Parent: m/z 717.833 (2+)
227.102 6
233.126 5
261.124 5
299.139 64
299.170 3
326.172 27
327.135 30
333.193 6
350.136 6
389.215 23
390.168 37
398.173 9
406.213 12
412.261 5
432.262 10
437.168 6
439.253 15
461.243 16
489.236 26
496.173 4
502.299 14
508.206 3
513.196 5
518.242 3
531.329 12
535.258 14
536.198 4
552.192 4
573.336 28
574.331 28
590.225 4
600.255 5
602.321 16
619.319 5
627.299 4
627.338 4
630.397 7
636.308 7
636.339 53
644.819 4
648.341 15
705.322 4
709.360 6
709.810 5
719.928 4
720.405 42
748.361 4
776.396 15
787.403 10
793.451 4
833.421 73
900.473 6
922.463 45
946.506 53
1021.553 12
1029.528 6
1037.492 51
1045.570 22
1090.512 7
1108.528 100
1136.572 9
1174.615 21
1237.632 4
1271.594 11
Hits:
  YYADSDFAIVDR, almost certain, 99%
Modifications: none; Chemical formula: C65H91N15O22; Calculated mass: 1433.6463 Da; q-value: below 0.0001
Fragment matches: a2 at 299.139; b2 at 327.135; internal YAD at 350.136; y3 at 389.215; b3 at 398.173; internal YADS at 437.168; y4 at 502.299; b4 at 513.196; y5 at 573.336; y11-18^2 at 627.299; y6 at 720.405; y8 at 922.463; y9 at 1037.492; y10-18 at 1090.512; y10 at 1108.528; y11 at 1271.594

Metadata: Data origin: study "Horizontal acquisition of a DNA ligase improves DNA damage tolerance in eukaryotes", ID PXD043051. The sample originates from Adineta vaga. Conditions of this sample: material: whole animal soluble protein extract. The protein sample was treated with trypsin for digestion. Instrument | timsTOF Pro.